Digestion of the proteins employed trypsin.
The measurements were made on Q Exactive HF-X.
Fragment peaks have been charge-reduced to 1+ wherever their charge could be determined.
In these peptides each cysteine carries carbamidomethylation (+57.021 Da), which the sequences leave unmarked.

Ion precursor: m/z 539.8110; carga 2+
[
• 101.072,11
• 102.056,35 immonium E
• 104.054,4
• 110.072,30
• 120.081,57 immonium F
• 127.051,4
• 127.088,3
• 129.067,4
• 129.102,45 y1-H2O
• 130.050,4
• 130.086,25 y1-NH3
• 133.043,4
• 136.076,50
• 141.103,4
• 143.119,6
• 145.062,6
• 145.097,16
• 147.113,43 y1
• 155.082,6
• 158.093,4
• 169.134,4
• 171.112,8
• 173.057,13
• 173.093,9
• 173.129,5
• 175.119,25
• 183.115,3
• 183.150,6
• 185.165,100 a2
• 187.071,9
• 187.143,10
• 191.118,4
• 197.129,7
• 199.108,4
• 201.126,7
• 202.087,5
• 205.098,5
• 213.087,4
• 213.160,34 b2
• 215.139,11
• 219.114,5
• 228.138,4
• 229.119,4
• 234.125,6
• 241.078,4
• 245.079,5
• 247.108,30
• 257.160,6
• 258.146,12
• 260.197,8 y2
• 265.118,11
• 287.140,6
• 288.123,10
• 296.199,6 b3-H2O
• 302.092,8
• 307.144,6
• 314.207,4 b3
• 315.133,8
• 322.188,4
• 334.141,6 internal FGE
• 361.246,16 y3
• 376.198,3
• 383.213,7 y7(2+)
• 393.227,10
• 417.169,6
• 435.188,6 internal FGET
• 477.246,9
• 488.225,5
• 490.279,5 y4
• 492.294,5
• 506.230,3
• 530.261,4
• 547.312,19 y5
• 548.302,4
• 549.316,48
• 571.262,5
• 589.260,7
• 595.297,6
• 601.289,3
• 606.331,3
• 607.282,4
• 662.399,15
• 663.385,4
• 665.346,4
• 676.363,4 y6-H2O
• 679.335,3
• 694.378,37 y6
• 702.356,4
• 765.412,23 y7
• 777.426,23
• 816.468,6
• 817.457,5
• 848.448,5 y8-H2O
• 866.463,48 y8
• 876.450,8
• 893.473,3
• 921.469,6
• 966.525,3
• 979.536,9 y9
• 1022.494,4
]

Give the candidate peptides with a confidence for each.
1) VLTAFGETIK | 0.99

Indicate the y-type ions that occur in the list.
y1, y2, y3, y4, y5, y6, y7, y8 and y9.

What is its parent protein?
Epsilon 1 globin (Hbe1, A0A1K0GY47), residues 68 to 77 (other genes whose proteins hold it: 1).

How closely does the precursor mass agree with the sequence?
Calculated m/z 539.8108 implies an error of +0.4 ppm.